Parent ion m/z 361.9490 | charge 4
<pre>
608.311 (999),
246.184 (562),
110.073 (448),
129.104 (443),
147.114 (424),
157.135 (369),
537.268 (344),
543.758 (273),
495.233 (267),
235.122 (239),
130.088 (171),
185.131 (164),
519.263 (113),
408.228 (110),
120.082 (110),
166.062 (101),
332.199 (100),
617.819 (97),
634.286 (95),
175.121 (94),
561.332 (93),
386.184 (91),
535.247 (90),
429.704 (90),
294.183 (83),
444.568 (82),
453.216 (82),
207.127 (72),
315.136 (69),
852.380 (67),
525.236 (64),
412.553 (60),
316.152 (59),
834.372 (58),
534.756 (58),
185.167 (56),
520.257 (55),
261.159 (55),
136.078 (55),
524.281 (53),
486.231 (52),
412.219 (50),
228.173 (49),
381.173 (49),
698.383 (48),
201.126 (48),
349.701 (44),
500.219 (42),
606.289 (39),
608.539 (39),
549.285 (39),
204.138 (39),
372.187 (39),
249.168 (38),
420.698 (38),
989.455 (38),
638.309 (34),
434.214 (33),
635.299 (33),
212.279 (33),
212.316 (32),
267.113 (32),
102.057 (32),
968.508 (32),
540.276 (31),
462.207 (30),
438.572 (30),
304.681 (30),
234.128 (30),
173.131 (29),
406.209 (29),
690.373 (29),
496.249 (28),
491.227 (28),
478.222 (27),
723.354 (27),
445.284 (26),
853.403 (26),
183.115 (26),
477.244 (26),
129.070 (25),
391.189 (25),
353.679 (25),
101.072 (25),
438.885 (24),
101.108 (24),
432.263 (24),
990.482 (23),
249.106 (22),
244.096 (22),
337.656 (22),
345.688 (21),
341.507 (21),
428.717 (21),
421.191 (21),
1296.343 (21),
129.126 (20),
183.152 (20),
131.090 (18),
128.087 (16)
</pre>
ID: IPHENGVHSIDVK (0.98)
Mass error: +13.7 ppm
Intensity explained: 34%
Bonds covered: 9 of 12
Precursor neutral mass: 1443.767 Da
Cleavage: one end was not made by the enzyme
Labelled peaks: 101.11 = Imm-K, 102.06 = Imm-E, 110.07 = Imm-H, 129.10 = y1-H2O+, 130.09 = y1-NH3+, 131.09 = y1-NH3+ M+1, 147.11 = y1+, 183.15 = a2+, 228.17 = y2-H2O+, 246.18 = y2+, 316.15 = b6-NH3++, 349.70 = y6++, 412.22 = y11+++, 412.55 = y11+++ M+1, 434.21 = b8-NH3++, 444.57 = y12+++, 453.22 = internal-HSID, 477.24 = b4+, 486.23 = b9++, 540.28 = y10-H2O++, 549.29 = y10++, 561.33 = y5+, 617.82 = y11++, 698.38 = y6+, 968.51 = y9+

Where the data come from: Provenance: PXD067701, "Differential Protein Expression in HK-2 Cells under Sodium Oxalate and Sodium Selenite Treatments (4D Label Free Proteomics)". Organism: Homo sapiens. Recorded for this sample: strain: HK-2; material: cells. Digestion was done with trypsin. Mass spectrometer Q Exactive, fragmentation HCD.